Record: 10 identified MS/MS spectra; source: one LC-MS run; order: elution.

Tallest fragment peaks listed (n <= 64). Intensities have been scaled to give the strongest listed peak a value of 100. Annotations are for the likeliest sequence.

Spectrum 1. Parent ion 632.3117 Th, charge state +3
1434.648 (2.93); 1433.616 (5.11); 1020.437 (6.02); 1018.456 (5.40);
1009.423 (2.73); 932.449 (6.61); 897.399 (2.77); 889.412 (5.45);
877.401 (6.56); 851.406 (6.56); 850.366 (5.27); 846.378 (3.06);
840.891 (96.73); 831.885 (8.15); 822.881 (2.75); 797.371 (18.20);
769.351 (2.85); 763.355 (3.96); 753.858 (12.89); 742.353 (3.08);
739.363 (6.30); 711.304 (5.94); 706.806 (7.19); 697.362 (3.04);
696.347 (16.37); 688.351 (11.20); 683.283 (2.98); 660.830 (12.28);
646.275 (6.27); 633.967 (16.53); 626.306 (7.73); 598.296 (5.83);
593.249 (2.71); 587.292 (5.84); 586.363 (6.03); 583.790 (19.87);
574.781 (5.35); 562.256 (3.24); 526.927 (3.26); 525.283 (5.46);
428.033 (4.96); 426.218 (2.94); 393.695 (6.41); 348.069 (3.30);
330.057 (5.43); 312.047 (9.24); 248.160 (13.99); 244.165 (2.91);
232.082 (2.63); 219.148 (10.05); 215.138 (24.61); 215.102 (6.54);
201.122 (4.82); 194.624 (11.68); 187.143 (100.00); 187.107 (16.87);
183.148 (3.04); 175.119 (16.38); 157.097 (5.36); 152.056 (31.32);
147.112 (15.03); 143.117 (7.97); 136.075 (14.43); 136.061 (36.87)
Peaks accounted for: y1+ at 147.112, y2+ at 248.160, y12++ at 587.292, y13++ at 660.830, y14++ at 696.347, y15++ at 753.858, y16++ at 797.371, y17++ at 840.891, b2+ at 215.138, y17-H2O++ at 831.885, a2+ at 187.143, precursor-H2O+++ at 626.306, LS internal at 201.122
Possible sequences: {"TLSSDAFEGRGPATAGETK": 0.90}
Chemical formula: C79H127N23O31 | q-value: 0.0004

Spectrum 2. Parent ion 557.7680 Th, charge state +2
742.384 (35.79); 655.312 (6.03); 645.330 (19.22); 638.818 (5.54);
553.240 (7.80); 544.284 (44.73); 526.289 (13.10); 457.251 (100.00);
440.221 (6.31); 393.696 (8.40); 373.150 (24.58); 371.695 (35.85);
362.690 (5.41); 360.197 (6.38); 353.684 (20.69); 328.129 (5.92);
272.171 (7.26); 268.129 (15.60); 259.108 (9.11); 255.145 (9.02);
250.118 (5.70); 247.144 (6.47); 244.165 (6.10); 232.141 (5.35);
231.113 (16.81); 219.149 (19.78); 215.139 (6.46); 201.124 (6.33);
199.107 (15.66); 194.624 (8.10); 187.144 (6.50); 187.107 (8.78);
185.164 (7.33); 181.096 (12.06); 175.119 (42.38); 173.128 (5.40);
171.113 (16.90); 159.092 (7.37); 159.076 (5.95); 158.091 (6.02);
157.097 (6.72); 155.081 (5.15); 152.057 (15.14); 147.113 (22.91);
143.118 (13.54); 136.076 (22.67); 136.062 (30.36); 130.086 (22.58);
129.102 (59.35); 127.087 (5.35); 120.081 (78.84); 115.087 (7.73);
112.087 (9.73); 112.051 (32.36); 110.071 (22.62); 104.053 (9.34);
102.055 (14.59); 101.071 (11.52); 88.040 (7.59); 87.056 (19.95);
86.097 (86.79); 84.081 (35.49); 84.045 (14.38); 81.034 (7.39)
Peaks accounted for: y1+ at 175.119, y3+ at 360.197, y4+ at 457.251, y5+ at 544.284, y6+ at 645.330, y7+ at 742.384, y7++ at 371.695, b2+ at 259.108, b3+ at 373.150, y1-NH3+ at 158.091, y4-NH3+ at 440.221, y7-H2O++ at 362.690, b5-H2O+ at 553.240, a1+ at 84.045, a2+ at 231.113, imm. N at 87.056, imm. Q at 101.071, imm. R-NH3 at 112.087, imm. F at 120.081
Possible sequences: {"[Gln->pyro-Glu]-QFNPTSPGQR": 0.99}
Chemical formula: C48H71N15O16 | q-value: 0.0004

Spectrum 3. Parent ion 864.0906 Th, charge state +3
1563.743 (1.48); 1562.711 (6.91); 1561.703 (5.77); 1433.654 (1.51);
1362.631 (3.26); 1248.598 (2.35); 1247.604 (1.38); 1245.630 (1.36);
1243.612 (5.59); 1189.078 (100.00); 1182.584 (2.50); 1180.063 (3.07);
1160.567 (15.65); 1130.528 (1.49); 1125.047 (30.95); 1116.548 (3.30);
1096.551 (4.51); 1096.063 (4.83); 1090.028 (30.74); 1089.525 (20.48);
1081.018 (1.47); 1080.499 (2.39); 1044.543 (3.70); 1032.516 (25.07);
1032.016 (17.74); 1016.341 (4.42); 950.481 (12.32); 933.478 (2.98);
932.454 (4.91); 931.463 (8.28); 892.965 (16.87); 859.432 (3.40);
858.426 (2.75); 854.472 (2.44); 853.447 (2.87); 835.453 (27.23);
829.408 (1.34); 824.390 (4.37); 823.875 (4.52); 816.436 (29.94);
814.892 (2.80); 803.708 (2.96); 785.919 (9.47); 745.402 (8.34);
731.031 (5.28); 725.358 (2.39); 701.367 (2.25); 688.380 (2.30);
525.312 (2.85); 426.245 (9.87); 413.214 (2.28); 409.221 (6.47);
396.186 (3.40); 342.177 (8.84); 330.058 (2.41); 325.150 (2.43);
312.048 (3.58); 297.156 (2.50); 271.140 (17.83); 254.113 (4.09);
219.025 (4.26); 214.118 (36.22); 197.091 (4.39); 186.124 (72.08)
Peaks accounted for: y4+ at 426.245, y5+ at 525.312, y6+ at 688.380, y7+ at 745.402, y8+ at 816.436, y9+ at 931.463, y10+ at 1044.543, y15++ at 785.919, y16++ at 835.453, y17++ at 892.965, y18++ at 950.481, y19++ at 1032.016, y20++ at 1089.525, y21++ at 1125.047, y22++ at 1160.567, y23++ at 1189.078, b2+ at 214.118, b3+ at 271.140, b4+ at 342.177, b5+ at 413.214, y4-NH3+ at 409.221, y20-NH3++ at 1081.018, y23-H2O++ at 1180.063, b2-NH3+ at 197.091, b3-NH3+ at 254.113, b4-NH3+ at 325.150, b5-NH3+ at 396.186, a2+ at 186.124, y19++ M+1 at 1032.516, y20++ M+1 at 1090.028
Possible sequences: {"NVGAADYDDVGLREAIDAGYVPGPR": 0.99}
Chemical formula: C112H172N32O39 | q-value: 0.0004

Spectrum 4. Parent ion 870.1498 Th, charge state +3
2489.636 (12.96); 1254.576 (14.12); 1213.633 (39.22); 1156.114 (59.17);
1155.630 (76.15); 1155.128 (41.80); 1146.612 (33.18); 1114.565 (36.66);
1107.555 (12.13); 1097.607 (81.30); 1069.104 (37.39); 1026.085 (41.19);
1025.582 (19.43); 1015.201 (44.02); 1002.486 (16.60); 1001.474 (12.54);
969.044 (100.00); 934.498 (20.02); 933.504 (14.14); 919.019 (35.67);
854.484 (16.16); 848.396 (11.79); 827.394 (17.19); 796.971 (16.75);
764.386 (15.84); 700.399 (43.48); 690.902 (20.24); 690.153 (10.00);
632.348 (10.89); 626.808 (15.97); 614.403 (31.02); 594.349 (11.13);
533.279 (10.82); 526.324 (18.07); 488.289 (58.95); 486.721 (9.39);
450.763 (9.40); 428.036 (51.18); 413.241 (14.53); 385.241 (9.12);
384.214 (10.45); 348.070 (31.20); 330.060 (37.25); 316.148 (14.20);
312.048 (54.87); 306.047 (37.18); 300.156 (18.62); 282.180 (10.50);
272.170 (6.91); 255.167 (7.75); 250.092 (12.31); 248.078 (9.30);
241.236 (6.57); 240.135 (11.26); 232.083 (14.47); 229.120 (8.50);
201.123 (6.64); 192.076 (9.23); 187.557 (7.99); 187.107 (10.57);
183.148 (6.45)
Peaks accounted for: y6+ at 614.403, y13++ at 690.902, y15++ at 796.971, y16++ at 854.484, y18++ at 969.044, y19++ at 1025.582, y20++ at 1069.104, y21++ at 1097.607, y22++ at 1155.128, b2+ at 187.107, y22-NH3++ at 1146.612, b3-H2O+ at 282.180, SLD internal at 316.148, y19++ M+1 at 1026.085, y22++ M+1 at 1155.630
Possible sequences: {"VSLDGSLTQDLVLARPDVDVAGLVR": 0.90}
Chemical formula: C113H194N32O38 | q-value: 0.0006

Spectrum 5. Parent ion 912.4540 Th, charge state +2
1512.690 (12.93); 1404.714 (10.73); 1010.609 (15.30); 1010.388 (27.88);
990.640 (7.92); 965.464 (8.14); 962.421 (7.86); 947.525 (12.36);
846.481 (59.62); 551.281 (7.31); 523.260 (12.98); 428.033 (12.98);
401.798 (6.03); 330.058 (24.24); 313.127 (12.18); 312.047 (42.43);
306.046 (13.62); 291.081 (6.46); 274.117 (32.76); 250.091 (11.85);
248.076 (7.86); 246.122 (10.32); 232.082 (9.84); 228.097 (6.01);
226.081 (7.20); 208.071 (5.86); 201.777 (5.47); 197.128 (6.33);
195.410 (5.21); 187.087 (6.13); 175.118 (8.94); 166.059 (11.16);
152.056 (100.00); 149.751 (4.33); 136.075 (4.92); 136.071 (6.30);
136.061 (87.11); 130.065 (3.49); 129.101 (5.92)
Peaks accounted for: y1+ at 175.118, y4+ at 523.260, y7+ at 846.481, y8+ at 947.525, b2+ at 274.117, a2+ at 246.122, imm. Y at 136.075
Possible sequences: {"SWFGGGGDLTPLLGYQR": 0.90}
Chemical formula: C84H122N22O24 | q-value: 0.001

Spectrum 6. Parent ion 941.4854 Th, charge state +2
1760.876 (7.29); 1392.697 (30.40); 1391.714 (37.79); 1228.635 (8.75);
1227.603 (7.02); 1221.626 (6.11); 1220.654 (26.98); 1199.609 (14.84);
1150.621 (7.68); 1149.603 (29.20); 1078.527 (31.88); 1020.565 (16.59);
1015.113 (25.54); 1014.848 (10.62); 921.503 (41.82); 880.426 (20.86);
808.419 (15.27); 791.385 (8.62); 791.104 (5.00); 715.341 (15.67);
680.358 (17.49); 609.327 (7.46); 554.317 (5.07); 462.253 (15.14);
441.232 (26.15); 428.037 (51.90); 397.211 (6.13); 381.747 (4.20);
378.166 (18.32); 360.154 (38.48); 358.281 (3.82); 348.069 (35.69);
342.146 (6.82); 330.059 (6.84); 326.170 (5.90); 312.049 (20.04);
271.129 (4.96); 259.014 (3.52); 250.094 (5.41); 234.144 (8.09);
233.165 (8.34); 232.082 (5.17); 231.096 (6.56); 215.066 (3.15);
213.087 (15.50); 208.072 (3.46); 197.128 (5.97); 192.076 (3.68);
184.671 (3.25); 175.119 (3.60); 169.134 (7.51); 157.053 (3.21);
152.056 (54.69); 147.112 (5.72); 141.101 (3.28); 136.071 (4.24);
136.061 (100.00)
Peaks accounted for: y1+ at 147.112, y2+ at 234.144, y4+ at 462.253, y5+ at 609.327, y6+ at 680.358, y7+ at 808.419, y8+ at 921.503, y9+ at 1020.565, y10+ at 1149.603, y11+ at 1220.654, y13+ at 1391.714, b2+ at 231.096, b3+ at 378.166, y7-NH3+ at 791.385, b2-H2O+ at 213.087, b3-H2O+ at 360.154, b7-H2O+ at 715.341
Possible sequences: {"ETFLGNAEVLQAFDISK": 0.99}
Chemical formula: C85H132N20O28 | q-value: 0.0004

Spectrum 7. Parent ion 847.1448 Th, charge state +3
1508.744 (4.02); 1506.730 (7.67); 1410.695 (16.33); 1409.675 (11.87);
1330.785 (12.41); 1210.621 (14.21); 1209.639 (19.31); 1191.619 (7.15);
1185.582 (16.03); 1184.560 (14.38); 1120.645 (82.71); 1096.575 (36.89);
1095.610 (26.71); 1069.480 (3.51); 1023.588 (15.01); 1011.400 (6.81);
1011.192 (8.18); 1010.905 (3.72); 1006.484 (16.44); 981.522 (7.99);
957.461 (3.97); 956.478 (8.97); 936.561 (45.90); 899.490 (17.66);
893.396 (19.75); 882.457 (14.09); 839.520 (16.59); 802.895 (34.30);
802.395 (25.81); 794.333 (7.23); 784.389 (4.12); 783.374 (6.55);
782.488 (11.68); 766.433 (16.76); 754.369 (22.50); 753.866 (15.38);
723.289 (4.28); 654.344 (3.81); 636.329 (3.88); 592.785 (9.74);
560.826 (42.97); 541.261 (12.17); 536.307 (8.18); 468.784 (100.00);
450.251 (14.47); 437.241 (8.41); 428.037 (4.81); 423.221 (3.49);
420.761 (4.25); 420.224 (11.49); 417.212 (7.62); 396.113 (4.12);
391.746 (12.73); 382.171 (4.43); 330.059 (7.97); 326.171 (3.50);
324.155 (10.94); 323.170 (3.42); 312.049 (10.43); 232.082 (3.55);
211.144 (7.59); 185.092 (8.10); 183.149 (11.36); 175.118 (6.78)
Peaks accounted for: y1+ at 175.118, y7+ at 782.488, y7++ at 391.746, y9+ at 936.561, y9++ at 468.784, y10+ at 1023.588, y11+ at 1120.645, y11++ at 560.826, y13+ at 1330.785, b6+ at 541.261, b7+ at 654.344, b9+ at 882.457, b10+ at 981.522, b12+ at 1209.639, b7-H2O+ at 636.329, b12-H2O+ at 1191.619, LP-CO internal at 183.149, PS internal at 185.092, LP internal at 211.144, PEV internal at 326.171
Possible sequences: {"TGGPEVLEVVDLPLPSPGPGQILVR": 0.99}
Chemical formula: C115H191N29O35 | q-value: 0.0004
Probably co-isolated: VSTASAPTFAPPPGAPMSFADIFEK, 3+, precursor 846.08. Ions: y3+ at 423.221, y4+ at 536.307, y10+ at 1184.560, y13+ at 1409.675, y14+ at 1506.730

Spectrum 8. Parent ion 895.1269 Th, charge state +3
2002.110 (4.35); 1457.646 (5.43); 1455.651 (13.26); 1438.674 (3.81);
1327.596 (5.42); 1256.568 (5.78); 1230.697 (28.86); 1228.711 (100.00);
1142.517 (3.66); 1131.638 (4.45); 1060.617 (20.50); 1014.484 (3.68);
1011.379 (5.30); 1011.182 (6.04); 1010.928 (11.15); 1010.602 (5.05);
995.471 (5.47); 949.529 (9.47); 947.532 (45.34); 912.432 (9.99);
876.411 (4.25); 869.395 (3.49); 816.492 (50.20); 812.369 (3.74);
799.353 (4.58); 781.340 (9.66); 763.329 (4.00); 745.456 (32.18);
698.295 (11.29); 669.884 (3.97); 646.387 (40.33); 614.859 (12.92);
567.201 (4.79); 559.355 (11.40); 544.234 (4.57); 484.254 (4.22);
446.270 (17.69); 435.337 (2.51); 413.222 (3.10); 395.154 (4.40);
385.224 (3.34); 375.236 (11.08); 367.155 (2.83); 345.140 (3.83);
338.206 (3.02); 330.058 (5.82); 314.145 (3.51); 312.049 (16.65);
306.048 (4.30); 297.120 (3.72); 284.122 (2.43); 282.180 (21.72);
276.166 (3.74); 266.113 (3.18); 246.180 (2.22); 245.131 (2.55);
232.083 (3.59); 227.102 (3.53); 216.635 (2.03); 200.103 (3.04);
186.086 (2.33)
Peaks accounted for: y2+ at 276.166, y3+ at 375.236, y4+ at 446.270, y5+ at 559.355, y6+ at 646.387, y7+ at 745.456, y8+ at 816.492, y9+ at 947.532, y10+ at 1060.617, y11+ at 1131.638, y12+ at 1228.711, y12++ at 614.859, b3+ at 284.122, b7+ at 698.295, b8+ at 799.353, b9+ at 912.432, b11+ at 1142.517, b12+ at 1256.568, b13+ at 1327.596, b14+ at 1455.651, y13-H2O++ at 669.884, b3-H2O+ at 266.113, b4-H2O+ at 395.154, b6-H2O+ at 567.201, b8-H2O+ at 781.340, b10-H2O+ at 995.471, NA internal at 186.086, AQ internal at 200.103, PE internal at 227.102, LM internal at 245.131, PAL internal at 282.180, NAQ internal at 314.145, TEN internal at 345.140, PALM internal at 413.222
Possible sequences: {"EGPEGDLTLTENAQPALMAVSLAVTR": 0.99}
Chemical formula: C114H191N31O41S | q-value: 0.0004

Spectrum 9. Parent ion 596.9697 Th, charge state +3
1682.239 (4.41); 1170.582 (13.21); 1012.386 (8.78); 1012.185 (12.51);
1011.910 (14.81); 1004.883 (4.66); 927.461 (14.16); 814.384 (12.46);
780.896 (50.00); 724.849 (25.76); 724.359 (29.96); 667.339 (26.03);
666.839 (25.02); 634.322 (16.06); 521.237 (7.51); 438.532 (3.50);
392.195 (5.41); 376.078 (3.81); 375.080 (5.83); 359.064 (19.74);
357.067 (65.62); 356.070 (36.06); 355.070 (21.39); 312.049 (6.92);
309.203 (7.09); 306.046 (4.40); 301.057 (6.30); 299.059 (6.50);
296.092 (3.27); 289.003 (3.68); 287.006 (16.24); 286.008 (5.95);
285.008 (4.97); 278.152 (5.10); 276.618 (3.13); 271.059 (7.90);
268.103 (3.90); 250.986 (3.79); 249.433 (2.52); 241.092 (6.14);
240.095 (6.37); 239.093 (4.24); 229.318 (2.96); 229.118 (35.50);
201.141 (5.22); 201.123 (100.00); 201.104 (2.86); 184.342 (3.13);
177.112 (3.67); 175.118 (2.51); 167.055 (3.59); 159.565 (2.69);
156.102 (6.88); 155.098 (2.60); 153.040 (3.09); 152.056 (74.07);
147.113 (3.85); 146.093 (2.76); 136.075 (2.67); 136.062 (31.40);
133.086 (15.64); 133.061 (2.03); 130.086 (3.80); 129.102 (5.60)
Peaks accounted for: y1+ at 147.113, y2+ at 278.152, y3+ at 392.195, y4+ at 521.237, y5+ at 634.322, y11++ at 666.839, y12++ at 724.359, y13++ at 780.896, b2+ at 229.118, y1-H2O+ at 129.102, y1-NH3+ at 130.086, a2+ at 201.123, y11++ M+1 at 667.339
Possible sequences: {"DILDAGRDWIIENMK": 0.99}
Chemical formula: C78H125N21O25S | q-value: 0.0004

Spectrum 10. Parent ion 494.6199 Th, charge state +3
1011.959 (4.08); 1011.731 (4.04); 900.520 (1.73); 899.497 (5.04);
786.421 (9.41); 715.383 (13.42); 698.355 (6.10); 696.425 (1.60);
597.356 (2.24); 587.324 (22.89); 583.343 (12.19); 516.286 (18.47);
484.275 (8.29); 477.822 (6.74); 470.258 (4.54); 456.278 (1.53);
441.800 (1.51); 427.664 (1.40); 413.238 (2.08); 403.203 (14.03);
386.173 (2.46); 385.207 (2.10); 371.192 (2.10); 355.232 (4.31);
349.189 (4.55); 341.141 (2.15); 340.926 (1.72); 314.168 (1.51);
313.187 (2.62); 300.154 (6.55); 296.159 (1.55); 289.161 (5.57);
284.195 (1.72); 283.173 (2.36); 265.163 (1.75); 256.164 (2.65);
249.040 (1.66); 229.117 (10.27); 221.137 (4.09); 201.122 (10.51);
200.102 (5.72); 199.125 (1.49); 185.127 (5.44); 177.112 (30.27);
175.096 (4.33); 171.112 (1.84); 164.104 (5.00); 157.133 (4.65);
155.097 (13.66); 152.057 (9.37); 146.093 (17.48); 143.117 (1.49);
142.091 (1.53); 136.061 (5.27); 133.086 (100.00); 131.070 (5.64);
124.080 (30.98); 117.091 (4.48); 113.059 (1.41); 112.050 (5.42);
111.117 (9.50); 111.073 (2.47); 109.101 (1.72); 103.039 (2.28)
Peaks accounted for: y3+ at 289.161, y4+ at 403.203, y5+ at 516.286, y6+ at 587.324, y7+ at 715.383, y8+ at 786.421, y9+ at 899.497, b2+ at 229.117, b3+ at 300.154, b4+ at 413.238, b5+ at 484.275, b6+ at 583.343, b7+ at 696.425, y4-NH3+ at 386.173, y7-NH3+ at 698.355, a2+ at 201.122, a5+ at 456.278, ALA internal at 256.164, LAV internal at 284.195, EAL-H2O internal at 296.159, LAQ internal at 313.187, EAL internal at 314.168, ALAV internal at 355.232, EALA internal at 385.207
Possible sequences: {"VEALAVLAQALNGGR": 0.99}
Chemical formula: C64H112N20O20 | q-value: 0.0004

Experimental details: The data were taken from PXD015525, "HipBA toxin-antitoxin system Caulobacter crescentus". The origin of the sample is Caulobacter vibrioides NA1000. The study examines three hipBA toxin-antitoxin modules in Caulobacter crescentus and their role in antibiotic persistence and phosphorylation of aminoacyl-tRNA synthetases. These runs are an initial phosphoproteome of unstressed wild-type NA1000 in exponential growth, analysed as strong cation exchange fractions enriched for phosphopeptides. Conditions of this sample: strain: NA1000; material: cells; genotype: wild type; time: exponential phase; medium: PYE; extract: SCX fraction, IMAC phosphopeptide enrichment. Digestion: trypsin. Mass spectrometer: Q Exactive. Fragmentation method: HCD.